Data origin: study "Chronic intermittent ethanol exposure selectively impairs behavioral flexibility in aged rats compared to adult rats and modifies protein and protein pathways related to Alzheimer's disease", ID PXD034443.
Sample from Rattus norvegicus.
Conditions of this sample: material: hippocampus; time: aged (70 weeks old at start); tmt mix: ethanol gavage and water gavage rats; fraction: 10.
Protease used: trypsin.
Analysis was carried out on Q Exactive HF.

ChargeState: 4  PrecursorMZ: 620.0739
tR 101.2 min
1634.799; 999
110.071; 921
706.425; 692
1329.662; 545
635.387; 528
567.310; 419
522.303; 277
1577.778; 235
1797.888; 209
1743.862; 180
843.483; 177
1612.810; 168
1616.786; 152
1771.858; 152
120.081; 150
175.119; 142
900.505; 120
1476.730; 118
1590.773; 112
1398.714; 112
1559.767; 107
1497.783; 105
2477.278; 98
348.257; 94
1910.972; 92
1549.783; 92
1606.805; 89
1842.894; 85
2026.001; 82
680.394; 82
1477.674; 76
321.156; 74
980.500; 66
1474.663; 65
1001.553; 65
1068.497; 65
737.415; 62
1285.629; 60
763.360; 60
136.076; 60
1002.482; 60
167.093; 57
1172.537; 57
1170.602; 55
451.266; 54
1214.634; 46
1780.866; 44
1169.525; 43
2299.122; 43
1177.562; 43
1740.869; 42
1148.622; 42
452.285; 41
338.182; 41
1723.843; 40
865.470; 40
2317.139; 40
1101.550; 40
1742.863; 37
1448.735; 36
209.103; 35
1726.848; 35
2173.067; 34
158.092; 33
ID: (+304.21)-FDLGQDVIDFTGHALALYR with a sodium ion in place of a proton (+21.982 Da); the site is not settled
Confidence: 90%
Taxon: Rattus norvegicus
Measured neutral mass: 2476.266 Da
Ions assigned: 110.071 -> imm H; 120.081 -> imm F; 136.076 -> imm Y; 158.092 -> y1-NH3; 175.119 -> y1; 209.103 -> internal HA; 321.156 -> y2-NH3; 338.182 -> y2; 451.266 -> y3; 452.285 -> b1; 522.303 -> y4; 567.310 -> b2; 635.387 -> y5; 680.394 -> b3; 706.425 -> y6; 737.415 -> b4; 843.483 -> y7; 865.470 -> b5; 900.505 -> y8; 980.500 -> b6; 1001.553 -> y9; 1148.622 -> y10; 1285.629 -> y11; 1329.662 -> b9; 1398.714 -> y12; 1448.735 -> a10; 1476.730 -> b10; 1497.783 -> y13; 1549.783 -> a11; 1559.767 -> b11-H2O; 1577.778 -> b11; 1606.805 -> a12; 1612.810 -> y14; 1616.786 -> b12-H2O; 1634.799 -> b12; 1723.843 -> y15-NH3; 1740.869 -> y15; 1743.862 -> a13; 1771.858 -> b13; 1780.866 -> y16-NH3; 1797.888 -> y16; 1842.894 -> b14; 1910.972 -> y17; 2026.001 -> y18; 2477.278 -> precursor